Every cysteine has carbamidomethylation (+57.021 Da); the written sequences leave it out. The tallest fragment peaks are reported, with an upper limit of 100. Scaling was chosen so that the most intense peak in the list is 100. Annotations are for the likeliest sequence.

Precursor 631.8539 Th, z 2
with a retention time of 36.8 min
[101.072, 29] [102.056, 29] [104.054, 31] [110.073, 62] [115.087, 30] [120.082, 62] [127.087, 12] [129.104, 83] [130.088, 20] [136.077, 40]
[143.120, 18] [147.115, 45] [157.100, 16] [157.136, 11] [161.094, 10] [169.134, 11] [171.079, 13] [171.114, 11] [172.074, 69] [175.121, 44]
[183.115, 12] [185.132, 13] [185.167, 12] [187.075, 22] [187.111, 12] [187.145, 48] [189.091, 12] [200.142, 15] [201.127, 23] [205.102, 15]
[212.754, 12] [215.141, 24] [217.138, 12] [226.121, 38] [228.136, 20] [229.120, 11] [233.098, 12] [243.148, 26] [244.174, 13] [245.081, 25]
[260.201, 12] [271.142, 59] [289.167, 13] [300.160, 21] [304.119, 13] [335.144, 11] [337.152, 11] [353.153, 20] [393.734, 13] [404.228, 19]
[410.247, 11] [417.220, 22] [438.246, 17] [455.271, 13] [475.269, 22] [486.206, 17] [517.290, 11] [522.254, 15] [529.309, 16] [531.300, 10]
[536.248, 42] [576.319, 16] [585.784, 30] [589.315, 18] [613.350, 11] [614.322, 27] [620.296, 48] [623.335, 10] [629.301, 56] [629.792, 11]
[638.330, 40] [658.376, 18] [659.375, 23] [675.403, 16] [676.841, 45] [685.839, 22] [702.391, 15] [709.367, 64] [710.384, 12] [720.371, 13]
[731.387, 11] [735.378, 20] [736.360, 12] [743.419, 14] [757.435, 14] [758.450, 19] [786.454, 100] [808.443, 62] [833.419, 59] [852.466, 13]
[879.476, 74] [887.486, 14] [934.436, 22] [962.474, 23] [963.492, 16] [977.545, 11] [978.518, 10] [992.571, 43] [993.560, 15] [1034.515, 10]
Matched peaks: 175.12 is y1 +R; 404.23 is y3 +TQ; 475.27 is y4 +A; 638.33 is y5 +Y; 709.37 is y6 +A; 808.44 is y7 +V; 879.48 is y8 +A; 992.57 is y9 +L; 172.07 is b2 +GN; 271.14 is b3 +V; 455.27 is b5 +LA; 438.25 is b5-17; 243.15 is a3; 623.34 is precursor-17^2; 101.07 is imm. Q; 136.08 is imm. Y
Peptide: GNVLAVAYATQR, probability 99%
Precursor mass error: +12.2 ppm
Share of listed intensity explained: 26%
From protein: Dipeptidyl peptidase 3 (DPP3, Q9NY33)
Peptide ends: one end was not made by the enzyme
Stretches of unproven order: G1-N2, T10-Q11

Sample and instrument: Organism: Homo sapiens. Recorded for this sample: strain: HK-2; material: cells. Proteins were subjected to digestion with trypsin. The peptide ions were fragmented by HCD; the mass spectrometer was Q Exactive.